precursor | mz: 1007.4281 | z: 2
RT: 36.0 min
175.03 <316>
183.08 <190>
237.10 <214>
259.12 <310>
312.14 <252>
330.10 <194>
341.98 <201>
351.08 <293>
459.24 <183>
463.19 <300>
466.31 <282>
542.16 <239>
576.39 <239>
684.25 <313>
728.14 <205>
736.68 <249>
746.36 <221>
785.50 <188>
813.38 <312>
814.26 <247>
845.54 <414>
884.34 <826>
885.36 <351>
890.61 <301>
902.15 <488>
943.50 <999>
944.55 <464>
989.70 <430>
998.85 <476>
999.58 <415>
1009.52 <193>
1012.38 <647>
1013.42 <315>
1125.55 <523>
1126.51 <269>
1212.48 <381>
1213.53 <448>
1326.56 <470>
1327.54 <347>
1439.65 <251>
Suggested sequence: EAEETQNSLQAECDQYR
Confidence in the match: 99%
Other possibilities: -
Elemental formula: C80H124N24O35S | Mass error: +1.7 ppm | Explained intensity: 47% | Cleavages seen: 12 of 16 | From protein: Ribosome-binding protein 1 (Rrbp1, Q99PL5) | Position in protein: 1315-1331 | Taxon: Mus musculus | Stretches of unproven order: E1-E3, C13-D14, Q15-Y16
Fragment annotation: 175.03: y1 +R, 466.31: y3 +QY, 684.25: y5 +CD, 813.38: y6 +E, 884.34: y7 +A, 1012.38: y8 +Q, 1125.55: y9 +L, 1212.48: y10 +S, 1326.56: y11 +N, 728.14: y12²⁺ +Q, 330.10: b3 +EAE, 459.24: b4 +E, 183.08: b2-H2O, 312.14: b3-H2O, 542.16: b5-H2O, 885.36: y7 isotope, 1013.42: y8 isotope, 1126.51: y9 isotope, 1327.54: y11 isotope

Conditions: The sample derives from Mus musculus. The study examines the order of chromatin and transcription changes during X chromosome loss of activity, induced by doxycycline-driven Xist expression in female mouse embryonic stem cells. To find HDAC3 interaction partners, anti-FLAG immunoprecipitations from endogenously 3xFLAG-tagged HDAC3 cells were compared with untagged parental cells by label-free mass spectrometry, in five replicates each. Conditions of this sample: strain: TX1072 female embryonic stem cell line or derived clone; material: embryonic stem cell nuclear extract; extract: anti-FLAG immunoprecipitation, on-bead digest. Digested with trypsin. The spectra come from Orbitrap Fusion, and fragmentation was by HCD. The fragment scans are low resolution (about ±0.5 m/z).